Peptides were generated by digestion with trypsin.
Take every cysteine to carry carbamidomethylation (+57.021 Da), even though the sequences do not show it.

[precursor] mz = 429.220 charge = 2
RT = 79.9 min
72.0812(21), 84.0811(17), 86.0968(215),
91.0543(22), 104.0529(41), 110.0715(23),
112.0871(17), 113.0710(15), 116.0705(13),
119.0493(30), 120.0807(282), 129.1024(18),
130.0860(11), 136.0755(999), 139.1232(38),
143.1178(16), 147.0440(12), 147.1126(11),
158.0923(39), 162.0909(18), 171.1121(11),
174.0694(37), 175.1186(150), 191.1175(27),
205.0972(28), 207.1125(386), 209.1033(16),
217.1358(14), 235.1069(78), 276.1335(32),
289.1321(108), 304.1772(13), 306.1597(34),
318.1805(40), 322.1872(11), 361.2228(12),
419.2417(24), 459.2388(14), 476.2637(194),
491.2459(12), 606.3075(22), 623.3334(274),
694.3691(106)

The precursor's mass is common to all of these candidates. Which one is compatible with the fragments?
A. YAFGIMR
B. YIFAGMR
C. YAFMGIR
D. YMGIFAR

It's A: YAFGIMR. The b and y ion matches total 7 for A, 3 for B, 5 for C and 2 for D.

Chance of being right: 99%
Ion assignments: 86.0968 = immonium L/I | 104.0529 = immonium M | 112.0871 = immonium R-17 | 120.0807 = immonium F | 136.0755 = immonium Y | 143.1178 = GI-28 internal | 158.0923 = y1-17 | 171.1121 = GI internal | 175.1186 = y1 | 205.0972 = FG internal | 207.1125 = a2 | 235.1069 = b2 | 276.1335 = AFG internal | 289.1321 = y2-17 | 306.1597 = y2 | 318.1805 = FGI internal | 419.2417 = y3 | 459.2388 = y4-17 | 476.2637 = y4 | 606.3075 = y5-17 | 623.3334 = y5 | 694.3691 = y6